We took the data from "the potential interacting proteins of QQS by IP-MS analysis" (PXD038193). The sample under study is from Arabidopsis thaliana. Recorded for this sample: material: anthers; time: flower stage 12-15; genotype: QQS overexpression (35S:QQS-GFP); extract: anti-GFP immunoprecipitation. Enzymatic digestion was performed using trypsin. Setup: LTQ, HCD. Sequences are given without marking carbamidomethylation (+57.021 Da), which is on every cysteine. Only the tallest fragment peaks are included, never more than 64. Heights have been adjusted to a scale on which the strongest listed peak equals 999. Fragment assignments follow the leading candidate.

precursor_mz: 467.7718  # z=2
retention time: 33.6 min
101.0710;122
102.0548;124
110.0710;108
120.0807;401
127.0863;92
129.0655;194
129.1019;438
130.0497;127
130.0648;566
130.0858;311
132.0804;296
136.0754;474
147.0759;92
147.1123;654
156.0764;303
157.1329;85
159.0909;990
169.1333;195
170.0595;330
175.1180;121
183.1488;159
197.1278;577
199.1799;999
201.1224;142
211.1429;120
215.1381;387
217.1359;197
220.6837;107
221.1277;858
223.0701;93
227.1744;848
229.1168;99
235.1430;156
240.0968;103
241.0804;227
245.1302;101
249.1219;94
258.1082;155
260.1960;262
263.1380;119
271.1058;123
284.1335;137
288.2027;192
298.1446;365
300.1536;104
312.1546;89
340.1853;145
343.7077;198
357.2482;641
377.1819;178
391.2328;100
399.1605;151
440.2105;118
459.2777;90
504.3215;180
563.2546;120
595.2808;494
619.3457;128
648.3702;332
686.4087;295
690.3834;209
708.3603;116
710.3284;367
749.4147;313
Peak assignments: immonium H at 110.0710 | y1 at 156.0764 | a2 at 199.1799 | b2 at 227.1744 | y3 at 284.1335 | y6²⁺ at 298.1446 | int. PVD at 312.1546 | y4 at 399.1605 | int. PVDGA at 440.2105 | y6 at 595.2808 | y7 at 708.3603
Proposed sequence: LLLPVDGAH, probability 0.98
Modified residues: none; Monoisotopic mass: 933.5284 Da; Precursor mass error: +0.7 ppm; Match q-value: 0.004; Cleavage: one end was not made by the enzyme; Order not shown by the fragments: P4-V5, G7-A8